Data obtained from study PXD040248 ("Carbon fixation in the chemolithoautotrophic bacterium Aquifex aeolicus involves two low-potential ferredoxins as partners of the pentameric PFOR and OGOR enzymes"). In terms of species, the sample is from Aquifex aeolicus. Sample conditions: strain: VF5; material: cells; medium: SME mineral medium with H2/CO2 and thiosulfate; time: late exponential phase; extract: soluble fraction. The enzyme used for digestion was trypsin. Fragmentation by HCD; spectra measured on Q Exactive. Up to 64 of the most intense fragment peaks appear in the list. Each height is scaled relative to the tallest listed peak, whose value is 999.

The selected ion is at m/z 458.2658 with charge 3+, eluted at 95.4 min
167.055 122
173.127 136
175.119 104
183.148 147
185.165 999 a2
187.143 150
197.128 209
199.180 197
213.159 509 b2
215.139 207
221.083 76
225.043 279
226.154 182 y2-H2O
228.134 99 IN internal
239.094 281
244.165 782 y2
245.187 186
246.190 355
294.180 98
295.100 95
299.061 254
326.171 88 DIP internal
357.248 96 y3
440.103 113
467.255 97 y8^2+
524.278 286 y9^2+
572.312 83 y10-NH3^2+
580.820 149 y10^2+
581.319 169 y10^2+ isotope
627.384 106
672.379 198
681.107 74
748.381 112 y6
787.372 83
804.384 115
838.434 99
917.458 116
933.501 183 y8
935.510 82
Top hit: VIINGKEFDIPK (0.99)
Molecular formula: C64H105N15O18
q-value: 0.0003
Protein: Ferredoxin-1 (fdx1, O67065)
Protein positions: 3-14
Taxon: Aquifex aeolicus